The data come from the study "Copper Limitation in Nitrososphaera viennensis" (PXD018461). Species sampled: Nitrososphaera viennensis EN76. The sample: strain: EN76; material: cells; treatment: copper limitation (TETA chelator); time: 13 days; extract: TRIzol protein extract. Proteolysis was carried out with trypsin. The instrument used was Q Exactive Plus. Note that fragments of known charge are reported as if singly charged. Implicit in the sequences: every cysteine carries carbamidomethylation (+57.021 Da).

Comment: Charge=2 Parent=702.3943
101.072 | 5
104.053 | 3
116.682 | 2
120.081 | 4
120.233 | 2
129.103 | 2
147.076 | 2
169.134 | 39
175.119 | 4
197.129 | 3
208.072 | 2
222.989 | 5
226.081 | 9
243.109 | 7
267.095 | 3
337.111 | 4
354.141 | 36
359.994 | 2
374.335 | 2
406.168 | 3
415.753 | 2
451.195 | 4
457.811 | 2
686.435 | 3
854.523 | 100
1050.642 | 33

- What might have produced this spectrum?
  [-17.0265]-QNQPVPAWVIIR
Confidence: very high

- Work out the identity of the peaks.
  immonium Q = 101.072, int. PV-CO = 169.134, y1 = 175.119, int. PV = 197.129, b2-H2O = 208.072, b2 = 226.081, int. NQ = 243.109, b3-NH3 = 337.111, b3 = 354.141, b4 = 451.195, y5 = 686.435, y7 = 854.523, y9 = 1050.642

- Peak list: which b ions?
  b2, b3 and b4.